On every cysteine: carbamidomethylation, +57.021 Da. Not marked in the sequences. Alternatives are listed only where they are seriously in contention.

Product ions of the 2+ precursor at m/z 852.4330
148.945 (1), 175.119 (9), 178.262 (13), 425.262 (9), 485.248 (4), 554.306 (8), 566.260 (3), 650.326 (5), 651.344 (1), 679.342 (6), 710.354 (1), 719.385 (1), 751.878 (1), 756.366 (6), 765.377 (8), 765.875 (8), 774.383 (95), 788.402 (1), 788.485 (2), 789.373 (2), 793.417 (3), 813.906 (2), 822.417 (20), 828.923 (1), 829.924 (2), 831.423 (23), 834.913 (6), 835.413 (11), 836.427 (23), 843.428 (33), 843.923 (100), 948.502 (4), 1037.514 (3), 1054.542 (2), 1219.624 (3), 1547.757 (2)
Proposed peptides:
1) RAQEAAEAARPYSQR (0.90)
Modifications: none | Calculated mass: 1702.8499 Da | Mass error: +0.9 ppm | Matched intensity: 67% | Neutral mass: 1702.851 Da | Order not fixed by the main ion series: A2-E4, A5-E7, A8-R10, P11-Q14
Ions assigned: y1 = 175.12, b4 = 485.25, y5 = 650.33, b7 = 756.37, b14++ = 765.38, y14-NH3++ = 765.88, y14++ = 774.38, prec-H2O++ = 843.43, prec-NH3++ = 843.92, y8 = 948.50, b10-NH3 = 1037.51, b10 = 1054.54, y11 = 1219.62, y14 = 1547.76

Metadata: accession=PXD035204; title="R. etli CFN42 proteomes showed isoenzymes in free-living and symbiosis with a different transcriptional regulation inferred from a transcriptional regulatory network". The origin of the sample is Rhizobium etli CFN 42. Sample conditions: strain: CFN42; material: free-living cells; setting: free-living culture; time: 6 h growth; medium: minimal medium with ammonium chloride and succinate. Proteolysis: trypsin. Instrument: LTQ (fragmentation by HCD).